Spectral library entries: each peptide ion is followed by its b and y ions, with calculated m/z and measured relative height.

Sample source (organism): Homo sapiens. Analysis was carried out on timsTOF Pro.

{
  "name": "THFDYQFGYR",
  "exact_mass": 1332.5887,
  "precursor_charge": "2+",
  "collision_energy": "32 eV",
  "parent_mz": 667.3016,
  "peaks": [[239.114,372,"b(2)+"],[338.182,338,"y(2)+"],[386.182,142,"b(3)+"],[395.204,250,"y(3)+"],[501.209,223,"b(4)+"],[542.272,581,"y(4)+"],[664.273,277,"b(5)+"],[670.331,426,"y(5)+"],[792.331,351,"b(6)+"],[833.394,541,"y(6)+"],[948.421,142,"y(7)+"],[1095.489,1000,"y(8)+"]]
}

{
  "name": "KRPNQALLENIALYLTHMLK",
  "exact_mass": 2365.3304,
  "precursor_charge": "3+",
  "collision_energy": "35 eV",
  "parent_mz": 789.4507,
  "peaks": [[391.237,388,"y(3)+"],[404.743,694,"b(7)++"],[461.285,1000,"b(8)++"],[496.299,174,"b(4)+"],[509.791,364,"y(8)++"],[528.296,413,"y(4)+"],[582.828,669,"b(10)++"],[601.852,372,"y(10)++"],[629.344,198,"y(5)+"],[639.370,256,"b(11)++"],[674.888,479,"b(12)++"],[695.395,182,"b(6)+"],[731.430,74,"b(13)++"],[742.428,455,"y(6)+"],[808.479,264,"b(7)+"],[905.491,190,"y(7)+"],[921.563,306,"b(8)+"],[1018.575,306,"y(8)+"],[1050.605,388,"b(9)+"],[1089.613,380,"y(9)+"],[1119.625,446,"y(19)++"],[1202.697,83,"y(10)+"],[1277.732,248,"b(11)+"],[1445.782,281,"y(12)+"],[1461.854,74,"b(13)+"]]
}

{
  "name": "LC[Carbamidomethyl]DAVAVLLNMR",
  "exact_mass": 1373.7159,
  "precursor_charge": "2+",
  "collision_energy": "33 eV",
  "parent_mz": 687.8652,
  "peaks": [[306.159,355,"y(2)+"],[389.149,1000,"b(3)+"],[420.202,656,"y(3)+"],[460.186,289,"b(4)+"],[533.286,589,"y(4)+"],[646.370,633,"y(5)+"],[729.360,578,"b(7)+"],[745.439,244,"y(6)+"],[816.476,422,"y(7)+"],[915.544,500,"y(8)+"],[986.582,233,"y(9)+"],[1101.609,656,"y(10)+"],[1261.639,100,"y(11)+"]]
}

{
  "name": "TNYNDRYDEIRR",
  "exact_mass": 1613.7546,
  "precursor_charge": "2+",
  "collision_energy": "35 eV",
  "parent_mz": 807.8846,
  "peaks": [[444.304,1000,"y(3)+"],[573.347,757,"y(4)+"],[1042.422,343,"b(8)+"],[1171.465,286,"b(9)+"],[1440.650,143,"b(11)+"]]
}

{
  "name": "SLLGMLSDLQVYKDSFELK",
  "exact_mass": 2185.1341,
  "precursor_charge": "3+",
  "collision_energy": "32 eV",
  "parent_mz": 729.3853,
  "peaks": [[502.269,475,"b(5)+"],[515.266,1000,"y(8)++"],[786.401,836,"y(13)++"],[842.943,508,"y(14)++"],[866.462,590,"y(7)+"],[908.464,558,"y(15)++"],[936.974,443,"y(16)++"],[993.516,361,"y(17)++"],[1256.652,754,"y(10)+"]]
}

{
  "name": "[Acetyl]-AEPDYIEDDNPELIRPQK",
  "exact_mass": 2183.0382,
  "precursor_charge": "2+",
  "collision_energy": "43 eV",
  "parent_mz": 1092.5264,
  "peaks": [[455.177,500,"b(4)+"],[528.325,1000,"y(4)+"],[618.241,811,"b(5)+"],[731.325,845,"b(6)+"],[980.589,759,"y(8)+"],[1094.632,983,"y(9)+"],[1204.464,965,"b(10)+"],[1324.686,862,"y(11)+"]]
}